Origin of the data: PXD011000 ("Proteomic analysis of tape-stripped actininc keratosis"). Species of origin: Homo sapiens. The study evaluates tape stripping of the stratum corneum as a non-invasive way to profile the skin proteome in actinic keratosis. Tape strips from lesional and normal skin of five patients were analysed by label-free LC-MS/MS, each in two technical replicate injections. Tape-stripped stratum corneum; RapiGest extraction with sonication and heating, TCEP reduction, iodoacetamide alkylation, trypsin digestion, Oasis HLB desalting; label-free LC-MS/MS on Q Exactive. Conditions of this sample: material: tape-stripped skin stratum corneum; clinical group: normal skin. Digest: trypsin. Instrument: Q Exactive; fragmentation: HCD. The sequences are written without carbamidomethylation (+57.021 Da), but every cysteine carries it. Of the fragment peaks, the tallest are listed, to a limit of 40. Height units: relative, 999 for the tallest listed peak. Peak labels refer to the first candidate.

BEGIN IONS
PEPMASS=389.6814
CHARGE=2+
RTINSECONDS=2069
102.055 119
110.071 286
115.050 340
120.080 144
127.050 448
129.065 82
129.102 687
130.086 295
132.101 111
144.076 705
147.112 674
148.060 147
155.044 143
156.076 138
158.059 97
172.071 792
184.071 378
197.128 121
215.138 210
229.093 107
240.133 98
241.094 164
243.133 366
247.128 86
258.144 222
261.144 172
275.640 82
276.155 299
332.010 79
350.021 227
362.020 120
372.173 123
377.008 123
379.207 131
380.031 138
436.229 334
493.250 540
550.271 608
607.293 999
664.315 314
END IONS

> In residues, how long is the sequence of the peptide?
Its length is 10 residues.

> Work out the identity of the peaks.
- 379.207: y3
- 436.229: y4
- 493.250: y5
- 247.128: y5^2+
- 550.271: y6
- 275.640: y6^2+
- 607.293: y7
- 664.315: y8
- 115.050: b2
- 172.071: b3
- 229.093: b4
- 144.076: a3
- 120.080: Imm-F

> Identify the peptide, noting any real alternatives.
GGGGGGGFGR (confidence 85%); or GGGGGGFNR (confidence 10%)

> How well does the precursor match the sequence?
m/z (calc) = 389.6832; error = -4.6 ppm.

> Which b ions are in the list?
b2, b3 and b4.

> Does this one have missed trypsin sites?
The peptide contains none.

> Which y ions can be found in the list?
y3, y4, y5, y6, y7 and y8.